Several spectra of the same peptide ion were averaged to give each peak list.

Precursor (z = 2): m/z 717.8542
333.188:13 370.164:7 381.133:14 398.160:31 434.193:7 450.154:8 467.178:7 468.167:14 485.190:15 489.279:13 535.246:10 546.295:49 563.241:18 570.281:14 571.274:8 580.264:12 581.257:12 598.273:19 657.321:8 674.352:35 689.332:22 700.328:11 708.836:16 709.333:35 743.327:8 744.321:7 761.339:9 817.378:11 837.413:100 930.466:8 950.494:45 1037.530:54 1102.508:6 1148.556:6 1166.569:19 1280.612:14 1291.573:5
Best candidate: GPNESIYQGGVWK - 99%
Modifications: none
Theoretical neutral mass: 1433.6939 Da
Explained intensity: 89%
Ion assignments:
333.188 13 y2
370.164 7 a4
381.133 14 b4-17
398.160 31 b4
434.193 7 none
450.154 8 none
467.178 7 b5-18
468.167 14 b5-17
485.190 15 b5
489.279 13 y4
535.246 10 none
546.295 49 y5
563.241 18 none
570.281 14 a6
571.274 8 a6 iso1
580.264 12 b6-18
581.257 12 b6-17
598.273 19 b6
657.321 8 y6-17
674.352 35 y6
689.332 22 y12^2+
700.328 11 none
708.836 16 precursor-18^2+
709.333 35 precursor-17^2+
743.327 8 b7-18
744.321 7 b7-17
761.339 9 b7
817.378 11 none
837.413 100 y7
930.466 8 none
950.494 45 y8
1037.530 54 y9
1102.508 6 b11
1148.556 6 y10-18
1166.569 19 y10
1280.612 14 y11
1291.573 5 none

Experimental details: The analysed material came from Zea mays. Fragmentation | CID.